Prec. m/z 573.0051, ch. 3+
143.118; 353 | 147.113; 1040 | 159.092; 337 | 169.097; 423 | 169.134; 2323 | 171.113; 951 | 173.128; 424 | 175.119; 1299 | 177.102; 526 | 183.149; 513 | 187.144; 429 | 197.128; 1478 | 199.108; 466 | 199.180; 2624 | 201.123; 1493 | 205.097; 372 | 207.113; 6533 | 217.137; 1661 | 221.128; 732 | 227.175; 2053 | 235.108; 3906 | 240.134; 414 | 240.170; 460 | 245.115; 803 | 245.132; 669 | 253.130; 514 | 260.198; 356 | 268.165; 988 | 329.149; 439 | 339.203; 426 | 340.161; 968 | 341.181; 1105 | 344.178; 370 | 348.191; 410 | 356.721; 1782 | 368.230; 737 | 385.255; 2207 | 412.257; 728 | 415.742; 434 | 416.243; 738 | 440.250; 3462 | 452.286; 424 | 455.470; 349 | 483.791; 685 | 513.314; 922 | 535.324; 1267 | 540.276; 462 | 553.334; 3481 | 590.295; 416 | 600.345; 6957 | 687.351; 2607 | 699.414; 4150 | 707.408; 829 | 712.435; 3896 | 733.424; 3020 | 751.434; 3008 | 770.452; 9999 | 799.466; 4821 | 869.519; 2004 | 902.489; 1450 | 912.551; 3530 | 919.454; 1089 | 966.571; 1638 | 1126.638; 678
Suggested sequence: TPAAVLPTPVAVSQPIR
Posterior probability: 99%
Formula: C78H133N21O22; Calculated monoisotopic mass: 1715.9934 Da; Mass error: +0.0 ppm; Cleavages seen: 12 of 16; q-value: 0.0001; Protein match: Afadin (Afdn, Q9QZQ1); Protein positions: 1345-1361; Order taken from the database: T1-P2, P7-T8, P15-I16
Annotated peaks:
143.118; 353 "?" | 147.113; 1040 "?" | 159.092; 337 "?" | 169.097; 423 "int PA" | 169.134; 2323 "int PV-CO" | 171.113; 951 "a(2)" | 173.128; 424 "?" | 175.119; 1299 "y(1)" | 177.102; 526 "?" | 183.149; 513 "?" | 187.144; 429 "?" | 197.128; 1478 "int PV" | 199.108; 466 "b(2)" | 199.180; 2624 "?" | 201.123; 1493 "?" | 205.097; 372 "?" | 207.113; 6533 "?" | 217.137; 1661 "?" | 221.128; 732 "?" | 227.175; 2053 "?" | 235.108; 3906 "?" | 240.134; 414 "int PAA" | 240.170; 460 "?" | 245.115; 803 "?" | 245.132; 669 "?" | 253.130; 514 "?" | 260.198; 356 "?" | 268.165; 988 "int PVA" | 329.149; 439 "?" | 339.203; 426 "int QPI" | 340.161; 968 "?" | 341.181; 1105 "b(4)" | 344.178; 370 "?" | 348.191; 410 "?" | 356.721; 1782 "?" | 368.230; 737 "y(3)-NH3" | 385.255; 2207 "y(3)" | 412.257; 728 "a(5)" | 415.742; 434 "?" | 416.243; 738 "?" | 440.250; 3462 "b(5)" | 452.286; 424 "int PAAVL" | 455.470; 349 "?" | 483.791; 685 "y(9)^2" | 513.314; 922 "y(4)" | 535.324; 1267 "b(6)-H2O" | 540.276; 462 "?" | 553.334; 3481 "b(6)" | 590.295; 416 "?" | 600.345; 6957 "y(5)" | 687.351; 2607 "?" | 699.414; 4150 "y(6)" | 707.408; 829 "?" | 712.435; 3896 "?" | 733.424; 3020 "b(8)-H2O" | 751.434; 3008 "b(8)" | 770.452; 9999 "y(7)" | 799.466; 4821 "y(16)-H2O^2" | 869.519; 2004 "y(8)" | 902.489; 1450 "?" | 912.551; 3530 "?" | 919.454; 1089 "?" | 966.571; 1638 "y(9)" | 1126.638; 678 "?"

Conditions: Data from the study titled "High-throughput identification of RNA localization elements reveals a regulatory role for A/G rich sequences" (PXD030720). Sample: Mus musculus. Recorded for this sample: material: RNA pull-down eluate from differentiated neuronal cell lysate; extract: desthiobiotinylated RNA affinity purification. Digest: trypsin. Instrument for these spectra: Q Exactive HF. Peaks come from MaxQuant's processed lists, in which most multiply charged fragments are given as 1+.